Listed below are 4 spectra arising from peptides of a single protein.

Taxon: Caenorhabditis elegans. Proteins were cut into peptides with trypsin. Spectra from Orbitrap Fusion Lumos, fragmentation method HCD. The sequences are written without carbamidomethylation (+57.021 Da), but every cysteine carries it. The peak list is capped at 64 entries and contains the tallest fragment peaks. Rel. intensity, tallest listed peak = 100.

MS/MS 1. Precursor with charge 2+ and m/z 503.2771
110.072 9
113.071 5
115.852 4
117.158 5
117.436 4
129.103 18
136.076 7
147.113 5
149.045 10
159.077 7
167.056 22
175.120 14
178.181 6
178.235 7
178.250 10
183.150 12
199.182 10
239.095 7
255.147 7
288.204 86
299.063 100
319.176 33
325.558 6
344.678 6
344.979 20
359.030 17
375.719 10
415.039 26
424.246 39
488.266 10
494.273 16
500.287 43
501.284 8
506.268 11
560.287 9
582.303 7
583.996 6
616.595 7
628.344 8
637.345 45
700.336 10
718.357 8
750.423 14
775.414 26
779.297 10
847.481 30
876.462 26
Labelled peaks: 110.072 imm(H), 159.077 b_2, 175.120 y_1, 288.204 y_2, 319.176 y_5++, 375.719 y_6++, 424.246 y_7++, 488.266 b_5-H2O, 494.273 prec-H2O++, 500.287 y_4, 560.287 int. PIHPD, 637.345 y_5, 718.357 b_7, 750.423 y_6, 847.481 y_7
Potential peptides: {"GTPIHPDIR": "almost certain"}

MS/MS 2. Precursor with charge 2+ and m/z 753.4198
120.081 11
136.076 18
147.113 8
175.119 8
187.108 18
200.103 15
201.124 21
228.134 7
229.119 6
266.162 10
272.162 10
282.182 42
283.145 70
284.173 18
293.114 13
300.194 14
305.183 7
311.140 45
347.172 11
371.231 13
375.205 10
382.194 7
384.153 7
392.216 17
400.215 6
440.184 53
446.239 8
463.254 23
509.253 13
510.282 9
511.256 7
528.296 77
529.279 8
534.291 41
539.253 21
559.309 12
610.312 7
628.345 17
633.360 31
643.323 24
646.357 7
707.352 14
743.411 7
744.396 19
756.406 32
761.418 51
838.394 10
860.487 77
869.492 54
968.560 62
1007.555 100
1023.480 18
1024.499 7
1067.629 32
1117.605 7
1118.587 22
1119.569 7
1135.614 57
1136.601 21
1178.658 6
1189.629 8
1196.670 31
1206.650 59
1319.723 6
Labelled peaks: 120.081 imm(F), 147.113 y_1, 187.108 b_2, 200.103 int. AQ, 201.124 y_2-NH3, 228.134 int. VQ, 272.162 int. SIA, 282.182 b_3-H2O, 300.194 b_3, 305.183 y_3, 347.172 int. AQF, 371.231 b_4, 375.205 int. QFV, 392.216 y_4, 446.239 int. AQFV, 463.254 y_5, 534.291 y_6, 559.309 y_11-H2O++, 628.345 b_6-H2O, 633.360 y_7, 646.357 b_6, 743.411 y_8-H2O, 744.396 y_8-NH3, 761.418 y_8, 860.487 y_9, 1007.555 y_10, 1117.605 y_11-H2O, 1118.587 y_11-NH3, 1135.614 y_11, 1189.629 y_12-NH3, 1206.650 y_12
Potential peptides: {"VSIAQFVQVAASSAK": "almost certain"}
Probably co-isolated: FYEVVLIDPFHK, 2+, precursor 753.90. Ions: 284.173 y_2, 311.140 b_2, 440.184 b_3, 528.296 y_4, 539.253 b_4, 643.323 y_5, 756.406 y_6, 869.492 y_7, 968.560 y_8, 1067.629 y_9, 1196.670 y_10

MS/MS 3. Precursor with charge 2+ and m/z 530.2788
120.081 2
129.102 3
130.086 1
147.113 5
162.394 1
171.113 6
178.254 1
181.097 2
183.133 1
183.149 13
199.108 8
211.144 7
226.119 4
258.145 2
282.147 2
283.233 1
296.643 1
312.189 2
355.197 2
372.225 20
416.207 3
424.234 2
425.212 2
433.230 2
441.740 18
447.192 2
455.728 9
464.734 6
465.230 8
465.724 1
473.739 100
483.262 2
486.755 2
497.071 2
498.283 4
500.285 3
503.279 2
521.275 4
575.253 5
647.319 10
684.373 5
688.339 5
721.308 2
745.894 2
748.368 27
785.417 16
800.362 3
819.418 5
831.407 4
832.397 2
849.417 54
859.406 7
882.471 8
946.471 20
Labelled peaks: 129.102 y_1-H2O, 130.086 y_1-NH3, 147.113 y_1, 171.113 int. PT-CO, 181.097 int. PT-H2O, 183.149 a_2, 199.108 int. PT, 211.144 b_2, 226.119 int. QP, 258.145 y_2-NH3, 312.189 b_3, 355.197 y_3-NH3, 372.225 y_3, 416.207 y_7-H2O++, 425.212 y_7++, 441.740 y_8-CH4SO++, 447.192 int. PTTM[+15.9949], 464.734 y_8-H2O++, 465.230 y_8-NH3++, 473.739 y_8++, 483.262 y_4-NH3, 498.283 prec-CH4SO++, 500.285 y_4, 521.275 prec-H2O++, 575.253 int. PTTM[+15.9949]Q, 647.319 y_5, 684.373 y_6-CH4SO, 688.339 b_6, 748.368 y_6, 785.417 y_7-CH4SO, 831.407 y_7-H2O, 832.397 y_7-NH3, 849.417 y_7, 882.471 y_8-CH4SO, 946.471 y_8
Potential peptides: {"LPTTM[+15.9949]QPQK": "almost certain"}

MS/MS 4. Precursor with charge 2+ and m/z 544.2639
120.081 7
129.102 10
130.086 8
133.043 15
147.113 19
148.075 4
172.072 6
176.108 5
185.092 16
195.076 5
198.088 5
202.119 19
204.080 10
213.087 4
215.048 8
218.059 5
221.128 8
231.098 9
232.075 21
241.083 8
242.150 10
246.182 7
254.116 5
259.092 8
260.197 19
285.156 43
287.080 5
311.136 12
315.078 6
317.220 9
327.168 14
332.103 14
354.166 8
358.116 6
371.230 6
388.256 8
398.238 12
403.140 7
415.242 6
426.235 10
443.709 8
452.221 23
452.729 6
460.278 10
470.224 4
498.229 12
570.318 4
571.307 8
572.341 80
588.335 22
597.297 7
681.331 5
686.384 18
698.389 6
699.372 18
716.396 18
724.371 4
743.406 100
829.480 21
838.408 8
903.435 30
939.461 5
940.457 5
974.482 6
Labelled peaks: 129.102 y_1-H2O, 130.086 y_1-NH3, 133.043 imm(C(cam)), 147.113 y_1, 172.072 int. GN, 185.092 b_2, 204.080 int. AC-CO, 218.059 int. CG, 232.075 int. AC, 242.150 int. AAV, 246.182 y_2, 317.220 y_3, 327.168 int. PSAA, 332.103 int. CGN, 371.230 y_4-NH3, 388.256 y_4, 403.140 int. ACGN, 426.235 int. PSAAV, 443.709 y_9-NH3++, 452.221 y_9++, 572.341 y_6, 686.384 y_7, 743.406 y_8, 903.435 y_9, 974.482 y_10
Potential peptides: {"[+42.0106]-AACGNPSAAVK": "almost certain"}

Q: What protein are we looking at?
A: Puromycin-sensitive aminopeptidase (pam-1, Q4TT88).

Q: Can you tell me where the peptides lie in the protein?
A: AACGNPSAAVK (66-76), LPTTMQPQK (159-167), VSIAQFVQVAASSAK (655-669), GTPIHPDIR (762-770).

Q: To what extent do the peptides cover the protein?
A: 44 of its 948 residues (5%).